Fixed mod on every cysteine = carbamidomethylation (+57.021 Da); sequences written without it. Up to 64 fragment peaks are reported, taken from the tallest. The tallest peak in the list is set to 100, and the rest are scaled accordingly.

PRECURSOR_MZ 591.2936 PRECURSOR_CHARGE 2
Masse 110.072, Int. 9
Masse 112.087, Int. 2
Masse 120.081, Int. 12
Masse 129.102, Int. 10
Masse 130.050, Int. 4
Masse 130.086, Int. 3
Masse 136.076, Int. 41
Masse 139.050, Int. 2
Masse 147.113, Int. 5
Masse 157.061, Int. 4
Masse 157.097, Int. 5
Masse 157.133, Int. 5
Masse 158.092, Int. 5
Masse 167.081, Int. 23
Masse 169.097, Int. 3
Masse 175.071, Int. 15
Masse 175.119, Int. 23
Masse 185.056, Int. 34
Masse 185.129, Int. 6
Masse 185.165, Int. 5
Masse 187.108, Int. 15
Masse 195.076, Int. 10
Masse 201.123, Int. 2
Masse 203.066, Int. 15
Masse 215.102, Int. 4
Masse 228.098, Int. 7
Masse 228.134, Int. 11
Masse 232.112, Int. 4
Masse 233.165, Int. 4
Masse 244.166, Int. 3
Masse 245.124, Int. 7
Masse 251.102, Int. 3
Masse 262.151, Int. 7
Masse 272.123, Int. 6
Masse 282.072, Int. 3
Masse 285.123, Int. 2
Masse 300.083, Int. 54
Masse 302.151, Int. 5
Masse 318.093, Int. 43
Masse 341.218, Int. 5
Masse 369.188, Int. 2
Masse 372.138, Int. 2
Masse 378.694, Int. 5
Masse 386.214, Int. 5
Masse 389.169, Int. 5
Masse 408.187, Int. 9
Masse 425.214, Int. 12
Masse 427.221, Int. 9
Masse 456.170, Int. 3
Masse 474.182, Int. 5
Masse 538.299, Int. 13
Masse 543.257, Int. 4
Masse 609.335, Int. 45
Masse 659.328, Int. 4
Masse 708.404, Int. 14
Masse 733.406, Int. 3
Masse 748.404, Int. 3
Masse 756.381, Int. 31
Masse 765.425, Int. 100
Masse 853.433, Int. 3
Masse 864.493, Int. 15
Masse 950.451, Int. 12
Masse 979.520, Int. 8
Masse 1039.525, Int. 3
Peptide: DSDVGVALYSR
Match confidence: 99%
Modified residues: none; Molecular formula: C50H80N14O19; Error: +0.2 ppm; Bond coverage: 9 of 10; Neutral mass: 1180.573 Da; Order taken from the database: D1-S2
Ion assignments: {"immonium R-NH3": 112.087, "int. VG-CO": 129.102, "immonium Y": 136.076, "int. VG": 157.097, "int. AL-CO": 157.133, "y1-NH3+": 158.092, "a2+": 175.071, "y1+": 175.119, "b2-H2O+": 185.056, "int. AL": 185.129, "int. DV-CO": 187.108, "b2+": 203.066, "int. DV": 215.102, "int. GVA": 228.134, "y2-NH3+": 245.124, "int. YS": 251.102, "y2+": 262.151, "int. DVG": 272.123, "b3-H2O+": 300.083, "b3+": 318.093, "int. GVAL": 341.218, "y3-NH3+": 408.187, "y3+": 425.214, "b5-H2O+": 456.170, "b5+": 474.182, "y4+": 538.299, "y5+": 609.335, "y6+": 708.404, "y7-NH3+": 748.404, "y7+": 765.425, "y8+": 864.493, "y9+": 979.520}

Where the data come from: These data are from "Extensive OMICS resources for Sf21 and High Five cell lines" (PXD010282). The study's record names Spodoptera frugiperda and Trichoplusia ni. Recorded for this sample: strain: Sf21; material: cells; extract: tryptic peptides, high pH reversed-phase prefractionated; method: MaxQuant Andromeda peak list, HCD FTMS. The proteins were cleaved with trypsin. Fragment peaks have been charge-reduced to 1+ wherever their charge could be determined.